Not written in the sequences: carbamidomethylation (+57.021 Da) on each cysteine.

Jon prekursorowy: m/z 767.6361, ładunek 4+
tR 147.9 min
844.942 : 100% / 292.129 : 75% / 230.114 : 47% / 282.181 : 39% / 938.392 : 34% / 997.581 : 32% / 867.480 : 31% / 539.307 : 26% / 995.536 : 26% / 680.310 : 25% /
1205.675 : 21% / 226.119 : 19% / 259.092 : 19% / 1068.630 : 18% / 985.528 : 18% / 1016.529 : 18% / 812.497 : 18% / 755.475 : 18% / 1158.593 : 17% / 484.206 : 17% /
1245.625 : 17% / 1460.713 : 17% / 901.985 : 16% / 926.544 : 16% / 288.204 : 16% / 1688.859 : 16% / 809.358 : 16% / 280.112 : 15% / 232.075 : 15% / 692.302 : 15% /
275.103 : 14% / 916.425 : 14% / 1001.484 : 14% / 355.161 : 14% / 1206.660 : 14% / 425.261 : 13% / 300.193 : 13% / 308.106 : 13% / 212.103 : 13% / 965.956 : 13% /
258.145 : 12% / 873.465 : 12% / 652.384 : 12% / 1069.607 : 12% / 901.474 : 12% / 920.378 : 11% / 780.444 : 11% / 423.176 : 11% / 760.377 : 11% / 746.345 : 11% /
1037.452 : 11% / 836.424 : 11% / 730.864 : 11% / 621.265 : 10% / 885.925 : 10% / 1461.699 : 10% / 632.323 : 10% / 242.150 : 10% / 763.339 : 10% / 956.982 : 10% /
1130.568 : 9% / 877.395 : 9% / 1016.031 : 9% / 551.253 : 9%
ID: YQMTGVEEVTQIPQEEHAANGPELLRK (confident)
Modifications: none
Chemical formula: C132H211N37O45S
Error: +2.4 ppm
Explained intensity: 58%
Backbone bonds with an ion: 14 of 26
Protein: Disintegrin and metalloproteinase domain-containing protein 10 (ADAM10, O14672)
Protein's organism: Homo sapiens
Neutral mass: 3066.515 Da
Order taken from the database: Y1-Q2, T4-V6, T10-Q11, P13-E16, P22-K27
Labelled peaks:
internal TQ-H2O	212.103
internal PQ	226.119
internal TQ	230.114
internal QI	242.150
internal TGV	258.145
internal EE	259.092
b2-NH3	275.103
b2	292.129
internal PQE	355.161
b3	423.176
internal PQEE	484.206
internal PQEEH	621.265
b6	680.310
internal PQEEHA	692.302
y6	755.475
b7	809.358
y7	812.497
y15-NH3++	836.424
y15++	844.942
y16++	901.474
b8-H2O	920.378
y8	926.544
b8	938.392
y17-NH3++	956.982
y9	997.581
y18++	1016.031
y18++ isotope	1016.529
b9	1037.452
y10	1068.630
y11	1205.675
y15	1688.859

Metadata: Derived from Homo sapiens. Experimental condition: material: cell line; strain: OVCAR3. Enzyme: trypsin. Fragmented using HCD.